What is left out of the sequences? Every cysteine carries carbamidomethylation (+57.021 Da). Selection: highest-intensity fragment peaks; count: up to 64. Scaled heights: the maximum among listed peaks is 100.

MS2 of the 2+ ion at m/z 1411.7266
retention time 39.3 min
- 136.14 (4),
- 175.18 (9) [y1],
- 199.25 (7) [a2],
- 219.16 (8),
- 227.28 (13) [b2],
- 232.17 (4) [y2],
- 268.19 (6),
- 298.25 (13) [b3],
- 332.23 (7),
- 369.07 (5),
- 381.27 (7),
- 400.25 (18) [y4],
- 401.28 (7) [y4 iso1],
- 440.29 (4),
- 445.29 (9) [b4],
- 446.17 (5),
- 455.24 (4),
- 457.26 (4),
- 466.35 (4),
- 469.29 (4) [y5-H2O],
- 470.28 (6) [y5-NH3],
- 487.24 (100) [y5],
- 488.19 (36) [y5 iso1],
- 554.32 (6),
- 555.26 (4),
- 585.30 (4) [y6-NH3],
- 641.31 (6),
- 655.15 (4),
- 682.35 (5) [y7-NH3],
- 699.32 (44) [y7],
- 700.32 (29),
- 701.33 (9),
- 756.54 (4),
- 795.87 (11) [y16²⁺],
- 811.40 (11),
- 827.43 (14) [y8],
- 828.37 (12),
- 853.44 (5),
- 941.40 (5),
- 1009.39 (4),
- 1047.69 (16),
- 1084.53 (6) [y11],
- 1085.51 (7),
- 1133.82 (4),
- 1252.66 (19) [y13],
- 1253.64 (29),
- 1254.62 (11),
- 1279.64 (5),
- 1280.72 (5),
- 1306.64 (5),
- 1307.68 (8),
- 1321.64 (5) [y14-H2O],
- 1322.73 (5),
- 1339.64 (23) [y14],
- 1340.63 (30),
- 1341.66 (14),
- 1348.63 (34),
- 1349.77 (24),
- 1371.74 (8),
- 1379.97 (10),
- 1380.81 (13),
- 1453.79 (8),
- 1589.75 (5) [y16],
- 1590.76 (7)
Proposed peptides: {"ILAM[Oxidation]LGDSVTTDHISPAGSIKPDSPAGR": 0.90}
PTMs: oxidation on M4 | Chemical formula: C120H200N34O42S | Calculated mass: 2821.4280 Da | Matched intensity: 47% | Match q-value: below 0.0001 | From protein: Aconitate hydratase A (acnA, P25516) | Organism: Escherichia coli | Observed mass: 2821.439 Da

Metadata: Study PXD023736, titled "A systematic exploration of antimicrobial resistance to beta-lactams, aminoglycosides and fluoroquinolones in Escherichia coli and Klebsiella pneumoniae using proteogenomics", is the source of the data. Source organism: Escherichia coli. Experimental condition: material: cell pellet; medium: Mueller-Hinton II broth; time: overnight culture. Proteolytic enzyme: trypsin. The fragmentation method was HCD, and the measurements were made on Orbitrap Fusion Lumos. Fragment tolerance: 0.5 m/z.